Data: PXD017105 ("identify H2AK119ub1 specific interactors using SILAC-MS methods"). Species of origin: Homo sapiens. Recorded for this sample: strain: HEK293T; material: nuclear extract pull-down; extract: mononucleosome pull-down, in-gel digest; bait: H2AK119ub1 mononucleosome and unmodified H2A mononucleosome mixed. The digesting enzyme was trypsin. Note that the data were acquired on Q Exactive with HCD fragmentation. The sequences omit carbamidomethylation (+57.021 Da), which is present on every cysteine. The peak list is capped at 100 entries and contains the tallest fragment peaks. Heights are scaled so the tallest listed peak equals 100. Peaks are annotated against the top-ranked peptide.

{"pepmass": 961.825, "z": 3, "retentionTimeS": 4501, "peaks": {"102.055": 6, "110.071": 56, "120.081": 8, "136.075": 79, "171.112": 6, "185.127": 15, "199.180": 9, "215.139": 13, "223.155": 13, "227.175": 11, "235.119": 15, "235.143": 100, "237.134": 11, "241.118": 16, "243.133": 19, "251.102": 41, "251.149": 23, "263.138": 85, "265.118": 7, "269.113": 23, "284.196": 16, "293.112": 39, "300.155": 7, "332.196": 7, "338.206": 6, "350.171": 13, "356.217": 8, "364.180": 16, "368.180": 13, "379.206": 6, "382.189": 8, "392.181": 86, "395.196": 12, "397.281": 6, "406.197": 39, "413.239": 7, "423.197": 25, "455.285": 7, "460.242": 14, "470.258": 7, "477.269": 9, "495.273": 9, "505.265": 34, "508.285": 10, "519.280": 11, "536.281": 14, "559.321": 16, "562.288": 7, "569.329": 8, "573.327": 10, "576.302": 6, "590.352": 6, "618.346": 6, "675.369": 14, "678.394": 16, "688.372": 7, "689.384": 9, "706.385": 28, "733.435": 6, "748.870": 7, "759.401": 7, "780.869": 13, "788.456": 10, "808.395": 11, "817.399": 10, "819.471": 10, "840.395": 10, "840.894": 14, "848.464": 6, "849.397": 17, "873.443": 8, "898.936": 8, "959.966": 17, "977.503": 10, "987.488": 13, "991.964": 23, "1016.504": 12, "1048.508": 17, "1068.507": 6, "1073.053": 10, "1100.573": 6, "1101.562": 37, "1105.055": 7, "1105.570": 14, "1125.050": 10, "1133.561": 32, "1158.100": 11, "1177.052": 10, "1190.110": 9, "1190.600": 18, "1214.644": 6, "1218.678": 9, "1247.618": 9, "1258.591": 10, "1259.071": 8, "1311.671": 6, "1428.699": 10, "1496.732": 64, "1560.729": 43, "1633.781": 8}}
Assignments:
y1 +R[+10.0083]	185.127
y2 +F	332.196
y4 +NL	559.321
y5 +E	688.372
y6 +A	759.401
y7 +N	873.443
y8 +N	987.488
y9 +I	1100.573
y10 +M[+15.9949]	1247.618
y13 +PSE	1560.729
y13²⁺	780.869
y14²⁺ +H	849.397
y15²⁺ +V	898.936
y17²⁺ +GE	991.964
y18²⁺ +L	1048.508
y19²⁺ +L	1105.055
y20²⁺ +G	1133.561
y21²⁺ +L	1190.110
b2 +VY	263.138
b3 +E	392.181
b4 +L	505.265
b5 +L	618.346
b6 +G	675.369
b7 +L	788.456
y13-CH4SO	1496.732
y13-CH4SO²⁺	748.870
y14-CH4SO²⁺	817.399
y14-H2O²⁺	840.395
y14-NH3²⁺	840.894
y17-CH4SO²⁺	959.966
y18-CH4SO²⁺	1016.504
y19-CH4SO²⁺	1073.053
y20-CH4SO²⁺	1101.562
y20-NH3²⁺	1125.050
y21-CH4SO²⁺	1158.100
a2	235.143
a4	477.269
a5	590.352
int LG	171.112
int LL-CO	199.180
int EL-CO	215.139
int LL	227.175
int HP	235.119
int VH	237.134
int EL	243.133
int YE-CO	265.118
int LLG	284.196
int YE	293.112
int LGE	300.155
int ELL-H2O	338.206
int ELL	356.217
int LLGL	397.281
int YEL	406.197
int ELLG	413.239
int GEVH	423.197
int YELL	519.280
imm. E	102.055
imm. H	110.071
imm. F	120.081
imm. Y	136.075
Proposed peptide: VYELLGLLGEVHPSEM[+15.9949]INNAENLFR[+10.0083]
Assignment confidence: 0.99
Modified residues: oxidation on M16 and a heavy SILAC label on R25
Calculated mass: 2882.4512 Da
Share of listed intensity explained: 72%
Protein match: DNA-dependent protein kinase catalytic subunit (PRKDC, P78527)
Protein positions: 174-198
Taxon: Homo sapiens